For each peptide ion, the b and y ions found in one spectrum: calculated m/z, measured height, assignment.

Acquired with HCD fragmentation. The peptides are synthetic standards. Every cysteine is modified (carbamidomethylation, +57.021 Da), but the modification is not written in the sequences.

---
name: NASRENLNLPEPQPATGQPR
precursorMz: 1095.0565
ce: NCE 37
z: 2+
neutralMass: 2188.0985
mass: [175.119,186.087,272.172,429.220,457.252,558.263,672.306,726.389,785.390,899.433,951.501,1012.517,1177.596,1238.612,1290.680,1404.723,1463.724,1631.850]
rel_int: [9,15,28,14,13,15,12,33,11,25,100,26,85,61,25,18,16,14]
annotation: ["y1","b2","y2","b4","y4","b5","b6","y7","b7","b8","y9","b9","y11","b11","y12","y13","b13","y15"]

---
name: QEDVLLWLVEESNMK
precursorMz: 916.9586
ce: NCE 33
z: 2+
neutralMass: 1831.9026
mass: [147.113,258.108,278.153,373.135,392.196,472.204,479.228,585.288,608.271,698.372,737.313,836.382,884.451,949.466,1135.545,1248.629,1361.713,1460.782]
rel_int: [90,40,20,47,13,18,49,21,40,15,68,78,22,84,100,68,34,16]
annotation: ["y1","b2","y2","b3","y3","b4","y4","b5","y5","b6","y6","y7","b7","y8","y9","y10","y11","y12"]

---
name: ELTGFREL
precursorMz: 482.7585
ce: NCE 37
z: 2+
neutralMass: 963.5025
mass: [132.102,243.134,282.661,361.695,417.246,564.314,621.336,704.373,722.383,835.467]
rel_int: [4,13,1,1,22,35,95,6,100,4]
annotation: ["y1","b2","y4(2+)","y6(2+)","y3","y4","y5","b6","y6","y7"]

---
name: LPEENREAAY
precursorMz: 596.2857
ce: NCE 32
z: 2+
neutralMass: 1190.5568
mass: [182.081,211.144,253.118,340.187,434.712,470.230,505.749,539.744,609.299,723.342,739.373,852.385,868.416,939.453,981.427,1010.490,1078.480]
rel_int: [25,6,9,2,2,4,4,100,3,17,1,36,2,5,61,6,35]
annotation: ["y1","b2","y2","b3","b7(2+)","b8(2+)","b9(2+)","y9(2+)","y5","y6","b6","y7","b7","b8","y8","b9","y9"]

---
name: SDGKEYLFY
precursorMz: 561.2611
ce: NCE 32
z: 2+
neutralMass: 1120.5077
mass: [182.081,203.066,329.150,388.183,517.225,680.289,793.373,919.456,940.441]
rel_int: [100,11,44,8,15,34,62,6,17]
annotation: ["y1","b2","y2","b4","b5","b6","b7","y7","b8"]

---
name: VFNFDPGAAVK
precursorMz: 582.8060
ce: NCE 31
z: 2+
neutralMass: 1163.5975
mass: [147.113,246.181,247.144,271.668,317.218,361.187,388.255,445.277,533.272,542.330,623.282,657.357,804.425,918.468,1065.536]
rel_int: [3,2,24,1,5,10,2,3,1,100,1,18,19,47,7]
annotation: ["y1","y2","b2","y6(2+)","y3","b3","y4","y5","y10(2+)","y6","b5","y7","y8","y9","y10"]